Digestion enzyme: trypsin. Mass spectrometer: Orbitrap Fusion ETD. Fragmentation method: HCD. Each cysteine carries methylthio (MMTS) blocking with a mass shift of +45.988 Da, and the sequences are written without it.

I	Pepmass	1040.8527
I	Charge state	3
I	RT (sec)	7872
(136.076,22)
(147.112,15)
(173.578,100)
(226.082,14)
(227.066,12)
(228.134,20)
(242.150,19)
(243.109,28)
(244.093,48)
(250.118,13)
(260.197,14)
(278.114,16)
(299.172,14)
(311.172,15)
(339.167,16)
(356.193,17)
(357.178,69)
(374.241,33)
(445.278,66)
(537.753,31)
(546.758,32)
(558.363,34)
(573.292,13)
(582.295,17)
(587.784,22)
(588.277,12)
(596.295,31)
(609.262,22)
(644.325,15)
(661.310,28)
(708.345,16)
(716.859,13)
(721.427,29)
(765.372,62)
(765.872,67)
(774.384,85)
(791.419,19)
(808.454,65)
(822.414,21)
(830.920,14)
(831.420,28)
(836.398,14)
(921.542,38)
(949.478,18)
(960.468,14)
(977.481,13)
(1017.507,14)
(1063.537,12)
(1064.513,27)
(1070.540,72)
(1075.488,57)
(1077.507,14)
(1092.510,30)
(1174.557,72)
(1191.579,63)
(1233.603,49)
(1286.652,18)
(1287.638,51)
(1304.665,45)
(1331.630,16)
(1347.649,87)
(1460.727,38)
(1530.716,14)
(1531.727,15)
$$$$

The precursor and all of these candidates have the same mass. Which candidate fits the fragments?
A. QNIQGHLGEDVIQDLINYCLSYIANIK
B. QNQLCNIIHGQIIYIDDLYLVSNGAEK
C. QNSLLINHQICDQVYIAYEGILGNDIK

Pick A, QNIQGHLGEDVIQDLINYCLSYIANIK. Matched ions (b and y): 24 for A, 2 for B and 3 for C.

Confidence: 0.99
Marked peaks: 147.112: y1, 260.197: y2, 374.241: y3, 445.278: y4, 558.363: y5, 721.427: y6, 808.454: y7, 921.542: y8, 1070.540: y9, 1233.603: y10, 1347.649: y11, 1460.727: y12, 243.109: b2, 356.193: b3, 791.419: b7, 977.481: b9, 1092.510: b10, 546.758: b10²⁺, 1191.579: b11, 596.295: b11²⁺, 1304.665: b12, 716.859: b13²⁺, 774.384: b14²⁺, 830.920: b15²⁺, 1063.537: y18-H2O²⁺, 226.082: b2-NH3, 339.167: b3-NH3, 661.310: b6-NH3, 831.420: b8-NH3, 1075.488: b10-NH3, 537.753: b10-H2O²⁺, 1174.557: b11-NH3, 587.784: b11-NH3²⁺, 1286.652: b12-H2O, 1287.638: b12-NH3, 644.325: b12-NH3²⁺, 708.345: b13-NH3²⁺, 1530.716: b14-NH3, 765.372: b14-H2O²⁺, 765.872: b14-NH3²⁺, 822.414: b15-NH3²⁺, 1017.507: b18-NH3²⁺, 1064.513: a10, 228.134: internal NI, 242.150: internal IQ, 244.093: internal QD, 250.118: internal NY-CO, 278.114: internal NY, 299.172: internal IQG, 357.178: internal IQD, 136.076: Imm-Y, 1531.727: b14-NH3+i